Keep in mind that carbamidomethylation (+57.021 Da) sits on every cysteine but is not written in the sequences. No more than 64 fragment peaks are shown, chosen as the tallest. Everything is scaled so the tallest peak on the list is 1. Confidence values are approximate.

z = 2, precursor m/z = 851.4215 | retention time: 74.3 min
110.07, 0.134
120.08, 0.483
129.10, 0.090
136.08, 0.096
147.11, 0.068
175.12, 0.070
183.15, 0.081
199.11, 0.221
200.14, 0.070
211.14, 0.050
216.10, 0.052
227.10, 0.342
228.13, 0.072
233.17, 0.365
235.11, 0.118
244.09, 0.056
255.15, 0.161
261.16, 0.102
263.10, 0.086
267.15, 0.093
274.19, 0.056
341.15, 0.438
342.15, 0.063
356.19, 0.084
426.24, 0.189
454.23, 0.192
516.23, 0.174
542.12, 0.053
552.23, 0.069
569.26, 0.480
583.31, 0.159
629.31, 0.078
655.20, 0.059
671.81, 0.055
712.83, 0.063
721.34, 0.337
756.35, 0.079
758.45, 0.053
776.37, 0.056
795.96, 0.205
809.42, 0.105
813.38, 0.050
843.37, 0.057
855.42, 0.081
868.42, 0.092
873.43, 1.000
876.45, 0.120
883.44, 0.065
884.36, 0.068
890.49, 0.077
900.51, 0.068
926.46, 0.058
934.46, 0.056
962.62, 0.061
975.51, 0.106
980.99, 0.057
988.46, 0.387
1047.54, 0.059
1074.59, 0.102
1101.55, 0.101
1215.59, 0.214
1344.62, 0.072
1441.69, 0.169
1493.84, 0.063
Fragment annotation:
mz,ion
255.15,y2 +HV
356.19,y3 +T
516.23,y4 +C
629.31,y5 +L
776.37,y6 +F
873.43,y7 +P
988.46,y8 +D
1101.55,y9 +I
1215.59,y10 +N
1344.62,y11 +E
1441.69,y12 +P
721.34,y12++
261.16,b2 +FL
926.46,b8
855.42,y7-H2O
712.83,y12-NH3++
233.17,a2
183.15,int. LP-CO
199.11,int. PE-CO
200.14,int. NI-CO
211.14,int. LP
216.10,int. EN-CO
227.10,int. PE
228.13,int. NI
244.09,int. EN
341.15,int. PEN
454.23,int. LPEN
569.26,int. PENID
756.35,int. PFLCTH
110.07,imm H
120.08,imm F
Best hit: FLPENIDPFLCTHV [secure]
Formula: C79H116N18O22S | Share of listed intensity explained: 69% | Bonds covered: 11 of 13 | Protein: chitinase (chia.1, Q7ZVF1) | Location: 41-54 | Organism: Danio rerio | Measured neutral mass: 1700.828 Da | Specificity: one end was not made by the enzyme

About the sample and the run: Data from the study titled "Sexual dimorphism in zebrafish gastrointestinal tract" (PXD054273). Taxon: Danio rerio. Sample details: material: gastrointestinal tract. Enzyme used for proteolysis: trypsin. How were the spectra acquired? On Q Exactive HF, using HCD.